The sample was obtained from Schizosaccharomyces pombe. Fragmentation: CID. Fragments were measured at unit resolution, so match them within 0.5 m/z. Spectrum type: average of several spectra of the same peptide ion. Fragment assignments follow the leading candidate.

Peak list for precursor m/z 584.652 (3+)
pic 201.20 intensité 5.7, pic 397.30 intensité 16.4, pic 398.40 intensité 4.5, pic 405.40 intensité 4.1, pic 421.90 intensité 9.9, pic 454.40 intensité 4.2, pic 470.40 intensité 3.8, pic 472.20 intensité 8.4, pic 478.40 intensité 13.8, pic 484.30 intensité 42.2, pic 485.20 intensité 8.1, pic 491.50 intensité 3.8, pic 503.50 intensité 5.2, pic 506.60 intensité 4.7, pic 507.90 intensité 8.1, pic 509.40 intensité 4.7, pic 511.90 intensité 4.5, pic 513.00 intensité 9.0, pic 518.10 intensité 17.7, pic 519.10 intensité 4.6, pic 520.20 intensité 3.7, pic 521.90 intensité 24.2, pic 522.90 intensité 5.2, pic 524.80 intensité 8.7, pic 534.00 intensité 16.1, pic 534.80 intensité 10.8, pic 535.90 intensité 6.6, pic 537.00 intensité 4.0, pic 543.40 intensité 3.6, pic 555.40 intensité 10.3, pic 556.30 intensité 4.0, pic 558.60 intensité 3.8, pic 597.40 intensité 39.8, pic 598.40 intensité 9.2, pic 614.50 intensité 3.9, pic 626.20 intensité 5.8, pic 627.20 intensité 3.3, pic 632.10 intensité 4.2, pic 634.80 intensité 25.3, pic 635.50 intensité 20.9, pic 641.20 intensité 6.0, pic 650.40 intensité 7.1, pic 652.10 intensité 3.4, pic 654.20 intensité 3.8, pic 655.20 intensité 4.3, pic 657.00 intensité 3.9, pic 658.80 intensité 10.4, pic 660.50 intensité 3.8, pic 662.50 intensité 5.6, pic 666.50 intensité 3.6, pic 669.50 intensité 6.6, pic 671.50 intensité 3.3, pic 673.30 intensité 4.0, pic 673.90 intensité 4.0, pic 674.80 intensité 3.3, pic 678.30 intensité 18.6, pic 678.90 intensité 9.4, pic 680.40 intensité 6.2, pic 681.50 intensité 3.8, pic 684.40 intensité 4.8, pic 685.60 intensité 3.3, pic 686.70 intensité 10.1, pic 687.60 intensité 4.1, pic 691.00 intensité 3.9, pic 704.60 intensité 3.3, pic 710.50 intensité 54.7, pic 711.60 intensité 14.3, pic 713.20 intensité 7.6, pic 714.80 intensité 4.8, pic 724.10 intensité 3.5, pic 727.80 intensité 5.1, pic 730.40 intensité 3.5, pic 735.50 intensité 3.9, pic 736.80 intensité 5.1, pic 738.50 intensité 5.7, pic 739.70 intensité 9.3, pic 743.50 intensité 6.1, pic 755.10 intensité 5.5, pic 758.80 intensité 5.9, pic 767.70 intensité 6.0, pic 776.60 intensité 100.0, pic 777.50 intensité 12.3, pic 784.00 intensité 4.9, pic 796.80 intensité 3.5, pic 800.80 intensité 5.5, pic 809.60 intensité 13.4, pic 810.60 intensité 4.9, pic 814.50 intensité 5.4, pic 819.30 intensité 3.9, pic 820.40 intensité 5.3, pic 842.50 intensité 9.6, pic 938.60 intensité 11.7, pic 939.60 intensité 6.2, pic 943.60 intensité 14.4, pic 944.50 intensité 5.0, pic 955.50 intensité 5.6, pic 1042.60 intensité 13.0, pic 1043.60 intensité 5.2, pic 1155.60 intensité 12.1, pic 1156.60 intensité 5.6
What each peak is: y3 +SYK 397.30, y4 +S 484.30, y5 +L 597.40, y6 +I 710.50, y7 +V 809.60, y8 +E 938.60, y9++ +Q 534.00, y14++ 776.60, b2 +LS 201.20, b8 814.50, b9 +E 943.60, b10 +V 1042.60, b10++ 521.90, b11 +I 1155.60, b12++ +L 634.80, b13++ +S 678.30, b6-H2O 555.40, b10-H2O++ 513.00, b5 or b9++ 472.20, y3 isotope 398.40, y4 isotope 485.20, b6-H2O isotope 556.30, y5 isotope 598.40, y6 isotope 711.60, y7 isotope 810.60, y8 isotope 939.60, b9 isotope 944.50, b10 isotope 1043.60, b11 isotope 1156.60
Proposed sequence: LSPSSTLQEVILSSYK, 0.99
Elemental formula: C78H130N18O27
Theoretical neutral mass: 1750.9353 Da
Cleavages seen: 8 of 15
Protein's organism: Schizosaccharomyces pombe
Order not shown by the fragments: L1-S2, P3-L7, S14-K16